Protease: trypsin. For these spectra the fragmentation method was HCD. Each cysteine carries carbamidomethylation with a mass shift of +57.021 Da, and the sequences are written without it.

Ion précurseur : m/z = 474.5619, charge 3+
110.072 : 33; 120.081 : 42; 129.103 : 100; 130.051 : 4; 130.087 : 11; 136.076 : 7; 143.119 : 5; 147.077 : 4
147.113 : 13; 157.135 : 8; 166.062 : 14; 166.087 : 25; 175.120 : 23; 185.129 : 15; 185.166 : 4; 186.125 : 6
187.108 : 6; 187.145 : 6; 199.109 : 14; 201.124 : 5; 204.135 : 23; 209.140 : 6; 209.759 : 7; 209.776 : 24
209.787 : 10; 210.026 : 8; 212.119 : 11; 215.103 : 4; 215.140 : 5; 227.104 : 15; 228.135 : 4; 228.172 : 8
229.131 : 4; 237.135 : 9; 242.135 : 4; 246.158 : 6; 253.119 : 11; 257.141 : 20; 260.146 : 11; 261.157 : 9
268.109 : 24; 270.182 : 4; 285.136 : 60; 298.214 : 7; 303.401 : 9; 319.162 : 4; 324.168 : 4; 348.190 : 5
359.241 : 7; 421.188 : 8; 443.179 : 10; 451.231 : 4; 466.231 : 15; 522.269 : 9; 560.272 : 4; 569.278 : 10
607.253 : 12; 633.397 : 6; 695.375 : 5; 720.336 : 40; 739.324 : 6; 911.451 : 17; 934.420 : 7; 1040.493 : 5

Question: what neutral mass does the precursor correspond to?
The value is 1420.664 Da, the product of (m/z − 1.00728) and 3.

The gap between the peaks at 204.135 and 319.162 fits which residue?
Measured gap 115.027 versus residue mass 115.027: a match to aspartate (D).

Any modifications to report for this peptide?
No, nothing to report.

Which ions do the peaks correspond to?
147.11 [y1] | 204.14 [y2] | 319.16 [y3] | 466.23 [y4] | 695.38 [y6] | 348.19 [y6²⁺] | 911.45 [y8] | 1040.49 [y9] | 569.28 [y10²⁺] | 285.14 [b2] | 129.10 [y1-H2O] | 130.09 [y1-NH3] | 186.13 [y2-H2O] | 187.11 [y2-NH3] | 560.27 [y10-H2O²⁺] | 257.14 [a2] | 443.18 [internal PETD] | 110.07 [Imm-H] | 120.08 [Imm-F]

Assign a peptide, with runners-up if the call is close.
FHPETDTKFDGK 0.99

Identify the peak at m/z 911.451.
It is y8 at m/z 911.451: the last 8 residues (TDTKFDGK), charge 1+.

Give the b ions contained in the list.
b2.